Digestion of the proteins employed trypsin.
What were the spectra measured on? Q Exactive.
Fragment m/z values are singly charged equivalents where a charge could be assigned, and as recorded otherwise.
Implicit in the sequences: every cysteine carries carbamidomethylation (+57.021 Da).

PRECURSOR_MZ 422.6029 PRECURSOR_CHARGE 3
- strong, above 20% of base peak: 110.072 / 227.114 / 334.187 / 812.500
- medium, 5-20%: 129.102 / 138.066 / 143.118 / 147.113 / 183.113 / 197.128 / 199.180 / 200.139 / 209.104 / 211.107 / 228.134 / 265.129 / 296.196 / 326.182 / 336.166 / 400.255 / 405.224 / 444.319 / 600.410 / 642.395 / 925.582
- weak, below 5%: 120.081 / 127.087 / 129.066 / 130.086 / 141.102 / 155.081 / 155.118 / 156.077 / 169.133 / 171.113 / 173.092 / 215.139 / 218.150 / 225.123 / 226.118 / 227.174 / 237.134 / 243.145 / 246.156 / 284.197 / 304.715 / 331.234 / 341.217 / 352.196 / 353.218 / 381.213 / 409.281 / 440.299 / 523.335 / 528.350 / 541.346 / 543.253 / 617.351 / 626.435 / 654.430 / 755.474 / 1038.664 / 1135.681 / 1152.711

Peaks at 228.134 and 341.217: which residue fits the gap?
The step is 113.083; leucine or isoleucine (L/I) has residue mass 113.084 and matches it.

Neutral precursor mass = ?
(m/z − 1.00728) × 3 = 1264.787 Da.

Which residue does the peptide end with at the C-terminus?
K = lysine.

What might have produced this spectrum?
1. LNLLGLNKPGVK: firm

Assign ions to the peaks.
[(129.10, "y_1-H2O"), (130.09, "y_1-NH3"), (147.11, "y_1"), (200.14, "a_2"), (211.11, "b_2-NH3"), (228.13, "b_2"), (284.20, "internal LLG"), (341.22, "b_3"), (400.26, "y_4"), (528.35, "y_5"), (642.40, "y_6"), (755.47, "y_7"), (812.50, "y_8"), (925.58, "y_9"), (1038.66, "y_10"), (1135.68, "y_11-NH3"), (1152.71, "y_11")]